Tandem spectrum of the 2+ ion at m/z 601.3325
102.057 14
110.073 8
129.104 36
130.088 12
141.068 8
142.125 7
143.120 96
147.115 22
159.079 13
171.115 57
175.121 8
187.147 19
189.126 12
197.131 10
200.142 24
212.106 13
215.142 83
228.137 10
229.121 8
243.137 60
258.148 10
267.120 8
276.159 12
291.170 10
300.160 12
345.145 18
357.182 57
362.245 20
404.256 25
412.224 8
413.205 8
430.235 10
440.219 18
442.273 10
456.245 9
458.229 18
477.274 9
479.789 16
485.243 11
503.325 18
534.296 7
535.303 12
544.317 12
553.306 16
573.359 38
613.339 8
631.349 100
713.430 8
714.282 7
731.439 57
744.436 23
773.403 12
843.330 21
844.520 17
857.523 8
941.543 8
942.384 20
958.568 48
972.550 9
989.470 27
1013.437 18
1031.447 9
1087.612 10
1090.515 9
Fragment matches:
y1-H2O: 129.104
y1-NH3: 130.088
b2-H2O: 141.068
y1: 147.115
b2: 159.079
b3-H2O: 212.106
internal ADL: 300.160
b4: 345.145
y3: 362.245
a5: 430.235
b5-H2O: 440.219
b5: 458.229
y4: 477.274
internal PGN(deam)SK: 485.243
y5: 534.296
b6-H2O: 553.306
y6-H2O: 613.339
y6: 631.349
y7: 744.436
y8: 857.523
y9: 972.550
Peptide: GTADLLPGN(deam)SKK
Estimated probability: 98%
Molecular formula: C51H88N14O19
Calculated monoisotopic mass: 1200.6350 Da
Bonds covered: 9 of 11
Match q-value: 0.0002
Protein: Histidine--tRNA ligase (hisS, A0AAW8RCM8)
Species: Carnobacterium divergens
Stretches of unproven order: G1-T2, S10-K11

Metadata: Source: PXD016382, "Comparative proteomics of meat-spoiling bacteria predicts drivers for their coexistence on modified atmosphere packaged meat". Sample details: material: bacterial cells; medium: meat simulation medium; time: exponential growth phase. Digested with trypsin. The instrument in this experiment was Q Exactive HF-X; ions were fragmented by HCD.